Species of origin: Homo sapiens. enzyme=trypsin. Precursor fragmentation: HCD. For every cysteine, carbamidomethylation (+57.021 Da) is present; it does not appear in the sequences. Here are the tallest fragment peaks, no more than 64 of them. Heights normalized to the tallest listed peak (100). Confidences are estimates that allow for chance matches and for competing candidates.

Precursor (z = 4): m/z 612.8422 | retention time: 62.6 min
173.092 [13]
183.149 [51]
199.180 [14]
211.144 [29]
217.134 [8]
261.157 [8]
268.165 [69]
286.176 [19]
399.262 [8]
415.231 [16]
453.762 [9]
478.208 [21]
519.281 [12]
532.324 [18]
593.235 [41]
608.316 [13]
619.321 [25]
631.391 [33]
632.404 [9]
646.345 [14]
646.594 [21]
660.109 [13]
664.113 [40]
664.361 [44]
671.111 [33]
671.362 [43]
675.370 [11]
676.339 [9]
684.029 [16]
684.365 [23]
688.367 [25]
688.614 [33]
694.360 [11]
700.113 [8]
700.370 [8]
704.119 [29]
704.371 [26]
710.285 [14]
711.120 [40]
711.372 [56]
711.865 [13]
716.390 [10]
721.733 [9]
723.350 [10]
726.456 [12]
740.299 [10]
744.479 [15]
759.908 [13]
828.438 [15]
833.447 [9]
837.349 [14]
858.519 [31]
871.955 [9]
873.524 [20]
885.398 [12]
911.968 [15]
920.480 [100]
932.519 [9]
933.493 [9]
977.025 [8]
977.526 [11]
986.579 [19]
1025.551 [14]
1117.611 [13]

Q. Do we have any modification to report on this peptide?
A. None.

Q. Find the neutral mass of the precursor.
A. Multiplying (m/z − 1.00728) by 4 gives a neutral mass of 2447.340 Da.

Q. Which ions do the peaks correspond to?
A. 173.09 (b2), 268.17 (b3-H2O), 286.18 (b3), 399.26 (b4), 532.32 (y5), 619.32 (PLPSHS internal), 631.39 (y6), 664.36 (y12-NH3^2), 684.03 (y19^3), 684.37 (y19^3+i), 716.39 (y13^2), 721.73 (y20^3), 744.48 (y7), 759.91 (y14^2), 828.44 (y15^2), 858.52 (y8), 871.96 (y16^2), 911.97 (y17-NH3^2), 920.48 (y17^2), 977.03 (y18^2), 977.53 (y18^2+i), 986.58 (y9), 1025.55 (y19^2), 1117.61 (y10)

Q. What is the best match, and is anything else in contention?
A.
1. ATILPLPSHSSVQMQNLVARASK, probability 99%

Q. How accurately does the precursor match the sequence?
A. Expected m/z 612.8402; deviation +3.2 ppm.